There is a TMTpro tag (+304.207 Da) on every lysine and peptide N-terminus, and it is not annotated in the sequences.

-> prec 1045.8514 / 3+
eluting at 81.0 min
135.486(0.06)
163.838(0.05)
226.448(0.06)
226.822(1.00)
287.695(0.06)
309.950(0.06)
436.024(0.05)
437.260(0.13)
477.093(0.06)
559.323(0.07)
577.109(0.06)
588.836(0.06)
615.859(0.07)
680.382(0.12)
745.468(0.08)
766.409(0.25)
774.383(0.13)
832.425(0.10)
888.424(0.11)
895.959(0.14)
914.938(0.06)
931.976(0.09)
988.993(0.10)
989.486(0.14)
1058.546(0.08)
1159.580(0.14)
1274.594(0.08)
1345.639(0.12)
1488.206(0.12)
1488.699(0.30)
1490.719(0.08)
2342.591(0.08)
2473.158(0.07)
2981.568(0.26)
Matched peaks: 437.260: b5^2 | 559.323: b7^2 | 615.859: b8^2 | 680.382: b9^2 | 766.409: b11^2 | 774.383: y6 | 888.424: y7 | 895.959: b13^2 | 988.993: b15^2 | 989.486: b15^2 M+1 | 1159.580: y10 | 1274.594: y11 | 1345.639: y12
Leading candidate: SLRPDLMIEGDMQADTAVNPEIMER, highly likely, 90%
Modified residues: only the fixed ones
Molecular formula: C125[13C]7H220N34[15N]2O45S3
Calculated monoisotopic mass: 3134.5371 Da
Error: -1.5 ppm
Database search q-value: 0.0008
Species: Bdellovibrio bacteriovorus
Neutral mass: 3134.532 Da
Stretches of unproven order: S1-D5, L6-M7, G10-D11, M12-Q13, T16-V18, P20-R25

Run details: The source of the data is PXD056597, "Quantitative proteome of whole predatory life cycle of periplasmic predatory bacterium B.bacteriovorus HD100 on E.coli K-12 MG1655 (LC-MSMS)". The biological material was derived from Bdellovibrio bacteriovorus HD100. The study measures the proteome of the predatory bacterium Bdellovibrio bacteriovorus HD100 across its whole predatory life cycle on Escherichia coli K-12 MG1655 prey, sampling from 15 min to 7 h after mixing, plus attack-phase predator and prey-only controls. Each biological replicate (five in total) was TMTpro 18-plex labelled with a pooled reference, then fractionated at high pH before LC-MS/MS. Conditions of this sample: strain: HD100 and K-12 MG1655; material: cell pellet; genotype: wild type; medium: Ca/HEPES buffer. The peptides result from digestion with trypsin. Data acquired on Orbitrap Fusion Lumos.